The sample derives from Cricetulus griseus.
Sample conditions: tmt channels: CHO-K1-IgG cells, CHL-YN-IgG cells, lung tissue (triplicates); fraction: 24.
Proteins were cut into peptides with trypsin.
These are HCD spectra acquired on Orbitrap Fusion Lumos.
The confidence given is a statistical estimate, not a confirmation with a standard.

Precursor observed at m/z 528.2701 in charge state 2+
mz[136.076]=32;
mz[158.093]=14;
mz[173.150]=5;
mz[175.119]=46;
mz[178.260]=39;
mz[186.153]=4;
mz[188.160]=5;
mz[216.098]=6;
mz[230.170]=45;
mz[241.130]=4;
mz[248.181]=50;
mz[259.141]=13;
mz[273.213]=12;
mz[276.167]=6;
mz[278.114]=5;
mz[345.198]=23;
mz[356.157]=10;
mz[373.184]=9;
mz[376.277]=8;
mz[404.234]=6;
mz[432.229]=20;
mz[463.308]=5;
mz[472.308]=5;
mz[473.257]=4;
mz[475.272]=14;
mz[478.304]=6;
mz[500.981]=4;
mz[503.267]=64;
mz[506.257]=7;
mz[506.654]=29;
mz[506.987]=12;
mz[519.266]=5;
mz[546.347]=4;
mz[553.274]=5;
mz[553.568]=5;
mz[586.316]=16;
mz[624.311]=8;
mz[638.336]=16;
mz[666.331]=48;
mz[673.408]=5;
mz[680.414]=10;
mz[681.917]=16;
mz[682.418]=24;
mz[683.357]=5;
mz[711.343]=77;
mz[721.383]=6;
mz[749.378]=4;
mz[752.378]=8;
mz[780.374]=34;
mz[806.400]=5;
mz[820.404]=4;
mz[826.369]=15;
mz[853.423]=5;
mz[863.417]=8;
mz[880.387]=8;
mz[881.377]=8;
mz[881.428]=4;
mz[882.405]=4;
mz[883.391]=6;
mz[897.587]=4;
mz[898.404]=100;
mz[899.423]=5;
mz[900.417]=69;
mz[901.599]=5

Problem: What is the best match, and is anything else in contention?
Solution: [+229.1629]-DSAYNTR, 0.99

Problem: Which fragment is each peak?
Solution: {"136.076": "Imm-Y", "158.093": "y1-NH3", "175.119": "y1", "216.098": "int NT", "230.170": "tag ion", "259.141": "y2-NH3", "276.167": "y2", "278.114": "int YN", "345.198": "b1", "373.184": "y3-NH3", "404.234": "a2", "432.229": "b2", "475.272": "a3", "503.267": "b3", "519.266": "p-H2O^2", "553.274": "y4", "624.311": "y5", "638.336": "a4", "666.331": "b4", "711.343": "y6", "752.378": "a5", "780.374": "b5", "853.423": "a6", "863.417": "b6-H2O", "881.428": "b6"}